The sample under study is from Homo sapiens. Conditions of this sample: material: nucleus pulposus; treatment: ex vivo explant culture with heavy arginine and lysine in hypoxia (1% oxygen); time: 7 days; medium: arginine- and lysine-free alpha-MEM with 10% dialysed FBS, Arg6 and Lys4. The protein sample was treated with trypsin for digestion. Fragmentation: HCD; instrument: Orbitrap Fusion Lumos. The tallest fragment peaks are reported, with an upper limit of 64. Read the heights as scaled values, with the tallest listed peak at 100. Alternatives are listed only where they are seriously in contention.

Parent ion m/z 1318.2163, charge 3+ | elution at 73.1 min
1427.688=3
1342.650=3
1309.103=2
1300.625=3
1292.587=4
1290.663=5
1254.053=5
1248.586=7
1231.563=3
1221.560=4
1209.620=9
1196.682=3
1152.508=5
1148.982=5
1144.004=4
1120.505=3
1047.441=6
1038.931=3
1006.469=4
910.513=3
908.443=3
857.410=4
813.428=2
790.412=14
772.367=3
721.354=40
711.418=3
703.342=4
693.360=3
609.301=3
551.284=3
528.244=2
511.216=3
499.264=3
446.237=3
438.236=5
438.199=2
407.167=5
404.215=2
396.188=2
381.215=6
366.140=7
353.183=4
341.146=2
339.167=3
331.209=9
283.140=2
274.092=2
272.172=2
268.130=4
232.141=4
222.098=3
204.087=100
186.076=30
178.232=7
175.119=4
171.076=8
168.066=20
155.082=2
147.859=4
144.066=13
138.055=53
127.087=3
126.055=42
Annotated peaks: {"y1+": 175.119, "y2+": 232.141, "y3+": 331.209, "y4+": 446.237, "y5+": 609.301, "y6+": 772.367, "y8+": 1006.469, "y9+": 1120.505, "y10+": 1221.560, "y11+": 1292.587, "y17++": 1047.441, "y17-NH3++": 1038.931, "HexNAc fragment oxonium": 138.055, "HexNAc fragment oxonium": 144.066, "HexNAc-2H2O oxonium": 168.066, "HexNAc-H2O oxonium": 186.076, "HexNAc oxonium": 204.087, "HexHexNAc oxonium": 366.140, "Y0++": 1152.508, "Y1++": 1254.053}
Interpretation: LPHDC(cam)FQNATNSFYYDVGR, glycosylated (about 1648 Da of glycan, composition uncertain), taking the precursor as the M+1 isotope peak
Reliability: fairly high
Measured neutral mass: 3951.627 Da